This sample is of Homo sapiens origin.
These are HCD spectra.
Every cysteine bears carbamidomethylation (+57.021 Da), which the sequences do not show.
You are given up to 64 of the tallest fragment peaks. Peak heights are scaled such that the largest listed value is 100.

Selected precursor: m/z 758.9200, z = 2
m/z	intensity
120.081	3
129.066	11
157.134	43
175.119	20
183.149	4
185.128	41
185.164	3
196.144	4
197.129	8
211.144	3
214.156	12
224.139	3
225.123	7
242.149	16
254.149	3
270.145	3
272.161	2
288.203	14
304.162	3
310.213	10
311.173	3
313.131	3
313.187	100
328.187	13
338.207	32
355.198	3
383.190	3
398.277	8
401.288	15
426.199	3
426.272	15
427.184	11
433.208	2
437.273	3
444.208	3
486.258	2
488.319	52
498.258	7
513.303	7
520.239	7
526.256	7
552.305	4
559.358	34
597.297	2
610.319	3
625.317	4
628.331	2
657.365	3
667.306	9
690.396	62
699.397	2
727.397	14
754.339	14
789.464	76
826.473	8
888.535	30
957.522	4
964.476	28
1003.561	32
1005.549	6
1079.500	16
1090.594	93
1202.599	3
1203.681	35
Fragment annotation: 175.12: y1, 288.20: y2, 401.29: y3, 488.32: y4, 559.36: y5, 690.40: y6, 789.46: y7, 888.54: y8, 1003.56: y9, 1090.59: y10, 1203.68: y11, 185.13: b2, 313.19: b3, 426.27: b4, 513.30: b5, 628.33: b6, 727.40: b7, 826.47: b8, 657.37: y12-H2O^2, 610.32: b6-H2O, 157.13: a2, 398.28: a4, 214.16: int. LQ-CO, 242.15: int. LQ, 254.15: int. ASL-H2O, 272.16: int. ASL, 444.21: int. QISD
Proposed peptide: ALQISDVVMASLLR via the M+1 peak
Conf.: 90%
Modified residues: none; Matched intensity: 74%; Cleavages seen: 12 of 13; Species: Homo sapiens; Observed mass: 1515.825 Da (M+1 peak); Residues whose order the peaks leave open: A1-L2